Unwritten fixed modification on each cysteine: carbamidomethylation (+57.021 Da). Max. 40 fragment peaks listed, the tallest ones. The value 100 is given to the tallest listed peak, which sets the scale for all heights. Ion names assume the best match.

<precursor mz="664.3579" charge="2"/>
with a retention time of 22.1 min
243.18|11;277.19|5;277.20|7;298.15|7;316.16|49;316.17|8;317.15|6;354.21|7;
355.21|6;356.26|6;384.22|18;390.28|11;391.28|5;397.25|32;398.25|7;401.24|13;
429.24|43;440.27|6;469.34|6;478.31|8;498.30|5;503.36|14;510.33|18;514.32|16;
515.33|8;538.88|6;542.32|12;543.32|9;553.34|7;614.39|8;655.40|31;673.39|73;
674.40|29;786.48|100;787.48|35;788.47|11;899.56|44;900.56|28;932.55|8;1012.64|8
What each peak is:
397.25 → y3 +YSK
510.33 → y4 +L
673.39 → y5 +Y
786.48 → y6 +L
899.56 → y7 +L
1012.64 → y8 +L
316.16 → b3 +GEE
429.24 → b4 +L
542.32 → b5 +L
298.15 → b3-H2O
401.24 → a4
514.32 → a5
398.25 → y3 M+1
674.40 → y5 M+1
787.48 → y6 M+1
900.56 → y7 M+1
Best match: GEELLLYLYSK - confident
Mods: none
Mass error: -4.4 ppm
Backbone bonds with an ion: 6 of 10
Taxon: Saccharomyces cerevisiae

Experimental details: Sample from Saccharomyces cerevisiae. Conditions of this sample: strain: BY4741; material: isolated vacuoles; genotype: vps35 deletion; time: stationary phase. Digested with trypsin. Fragment tolerance: 0.5 m/z.